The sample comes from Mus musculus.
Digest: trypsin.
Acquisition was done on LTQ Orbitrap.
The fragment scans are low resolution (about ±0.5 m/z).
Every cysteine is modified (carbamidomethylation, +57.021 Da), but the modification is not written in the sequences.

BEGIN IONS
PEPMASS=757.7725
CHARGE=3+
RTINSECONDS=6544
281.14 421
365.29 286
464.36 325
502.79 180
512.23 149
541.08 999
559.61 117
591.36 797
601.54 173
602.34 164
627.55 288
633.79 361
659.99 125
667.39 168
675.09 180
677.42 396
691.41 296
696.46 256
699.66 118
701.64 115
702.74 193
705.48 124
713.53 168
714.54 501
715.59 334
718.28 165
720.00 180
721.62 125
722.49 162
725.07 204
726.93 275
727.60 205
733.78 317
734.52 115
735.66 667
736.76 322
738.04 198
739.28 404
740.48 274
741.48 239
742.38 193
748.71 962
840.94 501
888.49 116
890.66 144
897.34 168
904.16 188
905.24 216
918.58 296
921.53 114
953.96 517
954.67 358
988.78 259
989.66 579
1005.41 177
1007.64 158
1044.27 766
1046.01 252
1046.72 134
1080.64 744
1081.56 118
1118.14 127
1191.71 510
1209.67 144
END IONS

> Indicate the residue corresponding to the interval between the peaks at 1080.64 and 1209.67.
The gap is 129.03, which matches glutamate (E), residue mass 129.04.

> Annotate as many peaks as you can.
y3 365.29
y4 464.36
y5 627.55
y9 1080.64
y9^2 541.08
y10 1209.67
y11^2 633.79
y12^2 677.42
y13^2 733.78
y15^2 840.94
y19^2 1044.27
b6 591.36
b9 918.58
b12 1191.71
b18^2 953.96
b19^2 989.66
b20^2 1046.01
y13-H2O^2 725.07
y16^2 or a9 890.66
y9 isotope 1081.56

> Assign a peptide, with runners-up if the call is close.
LAPPLVTLLSGEPEVQYVALR(+6) - 99%

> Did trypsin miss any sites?
No, none.

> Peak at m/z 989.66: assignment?
Identity of m/z 989.66: b19^2 - the first 19 residues (LAPPLVTLLSGEPEVQYVA), charge 2+.

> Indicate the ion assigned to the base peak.
For m/z 541.08, the assignment is y9^2: the last 9 residues (PEVQYVALR), charge 2+.

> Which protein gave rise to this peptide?
AP-2 complex subunit beta (Ap2b1, Q9DBG3), residues 284 to 304.